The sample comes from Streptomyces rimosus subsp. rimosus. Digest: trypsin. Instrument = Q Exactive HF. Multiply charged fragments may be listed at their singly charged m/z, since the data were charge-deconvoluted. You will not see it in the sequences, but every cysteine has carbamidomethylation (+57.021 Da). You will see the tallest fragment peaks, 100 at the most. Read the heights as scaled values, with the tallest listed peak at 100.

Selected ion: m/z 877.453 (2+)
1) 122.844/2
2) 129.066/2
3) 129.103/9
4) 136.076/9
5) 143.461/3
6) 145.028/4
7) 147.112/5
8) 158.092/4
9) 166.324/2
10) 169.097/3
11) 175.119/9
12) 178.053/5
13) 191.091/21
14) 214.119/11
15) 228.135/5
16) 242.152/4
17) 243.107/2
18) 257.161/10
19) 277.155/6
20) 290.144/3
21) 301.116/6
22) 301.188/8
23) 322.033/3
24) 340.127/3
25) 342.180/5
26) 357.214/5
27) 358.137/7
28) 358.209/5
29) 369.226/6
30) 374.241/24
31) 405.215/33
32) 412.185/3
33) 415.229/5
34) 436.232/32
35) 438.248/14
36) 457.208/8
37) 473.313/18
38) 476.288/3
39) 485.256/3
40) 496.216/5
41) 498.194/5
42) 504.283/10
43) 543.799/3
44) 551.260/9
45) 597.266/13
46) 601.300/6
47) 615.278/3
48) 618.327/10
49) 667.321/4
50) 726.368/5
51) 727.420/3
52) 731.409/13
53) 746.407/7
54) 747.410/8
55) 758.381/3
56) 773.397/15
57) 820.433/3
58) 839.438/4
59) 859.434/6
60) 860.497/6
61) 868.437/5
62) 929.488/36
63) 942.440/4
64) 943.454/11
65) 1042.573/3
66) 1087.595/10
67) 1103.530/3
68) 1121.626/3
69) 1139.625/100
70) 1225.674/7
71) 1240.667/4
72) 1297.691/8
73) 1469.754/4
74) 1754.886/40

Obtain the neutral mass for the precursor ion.
First m/z − 1.00728, then × 2: 1752.891 Da.

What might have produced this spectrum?
* VGGAGDGTPIGVATYHGPK | very likely, 90%

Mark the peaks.
1139.625 y11
929.488 y9
773.397 y7
438.248 y4
597.266 b8-H2O
214.119 b3
136.076 immonium Y
129.103 a2
301.188 y3
1297.691 y13
457.208 b6
601.300 y5
301.116 internal GAGD
342.180 b5
868.437 prec-H2O^2+
147.112 y1
726.368 y15-H2O^2+
496.216 b7-H2O
228.135 internal GVA
1469.754 y15
1240.667 y12
1042.573 y10
615.278 b8
1121.626 y11-H2O
129.066 internal GA

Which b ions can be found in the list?
b3, b5, b6 and b8.

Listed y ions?
y1, y3, y4, y5, y7, y9, y10, y11, y12, y13 and y15.